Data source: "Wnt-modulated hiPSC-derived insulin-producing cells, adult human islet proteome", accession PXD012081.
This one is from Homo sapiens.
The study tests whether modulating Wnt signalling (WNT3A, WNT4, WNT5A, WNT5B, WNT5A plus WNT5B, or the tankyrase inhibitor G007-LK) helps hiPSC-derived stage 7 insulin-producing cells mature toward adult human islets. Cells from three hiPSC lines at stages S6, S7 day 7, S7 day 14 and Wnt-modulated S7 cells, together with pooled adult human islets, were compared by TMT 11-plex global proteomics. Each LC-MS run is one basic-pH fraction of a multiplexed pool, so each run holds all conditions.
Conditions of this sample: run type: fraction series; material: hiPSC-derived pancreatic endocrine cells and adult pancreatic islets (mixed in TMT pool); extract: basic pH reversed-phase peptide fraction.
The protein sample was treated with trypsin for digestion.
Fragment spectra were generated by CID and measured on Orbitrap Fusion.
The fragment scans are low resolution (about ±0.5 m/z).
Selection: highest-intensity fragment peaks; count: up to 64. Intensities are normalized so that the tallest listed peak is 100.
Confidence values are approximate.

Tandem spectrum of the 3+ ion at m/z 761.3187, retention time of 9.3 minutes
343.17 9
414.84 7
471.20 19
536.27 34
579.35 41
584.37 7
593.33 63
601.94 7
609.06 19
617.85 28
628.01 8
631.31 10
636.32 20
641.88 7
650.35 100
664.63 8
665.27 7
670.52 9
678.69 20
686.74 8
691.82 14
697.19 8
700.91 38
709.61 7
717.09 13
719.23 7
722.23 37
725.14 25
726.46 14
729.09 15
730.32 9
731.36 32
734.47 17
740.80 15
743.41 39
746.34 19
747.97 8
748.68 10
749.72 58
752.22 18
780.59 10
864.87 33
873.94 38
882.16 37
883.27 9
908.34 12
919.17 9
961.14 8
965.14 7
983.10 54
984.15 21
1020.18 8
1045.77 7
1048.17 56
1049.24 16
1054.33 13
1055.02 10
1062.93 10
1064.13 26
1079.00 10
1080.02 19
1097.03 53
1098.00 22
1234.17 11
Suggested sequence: [+229.1629]-LQC[+57.0215]QC[+57.0215]EHNTC[+57.0215]GESC[+57.0215]NR
Posterior probability: 99%
Lower-ranked matches: none in contention
Modifications: a TMT 6/10/11-plex tag on the N-terminus, carbamidomethylation on C3, carbamidomethylation on C5, carbamidomethylation on C10 and carbamidomethylation on C14 | Calculated mass: 2280.9295 Da | Precursor error: +2.1 ppm | Matched intensity: 57% | From protein: Laminin subunit alpha-1 (LAMA1, P25391) | Location: 288-303 | Precursor neutral mass: 2280.934 Da | Order taken from the database: Q4-C5, S13-N15
Assignments:
343.17	b1
471.20	b2
536.27	y4
593.33	b7^2+
617.85	y10^2+
631.31	b3
650.35	b8^2+
665.27	y5
691.82	b9-H2O^2+
700.91	b9^2+
722.23	y6
780.59	b10^2+
864.87	b12-H2O^2+
873.94	b12^2+
882.16	y7
883.27	y7 iso1
908.34	b13-H2O^2+
919.17	b5
965.14	y8-H2O
983.10	y8
984.15	y8 iso1
1048.17	b6
1049.24	b6 iso1
1054.33	b15^2+
1097.03	y9
1098.00	y9 iso1
1234.17	y10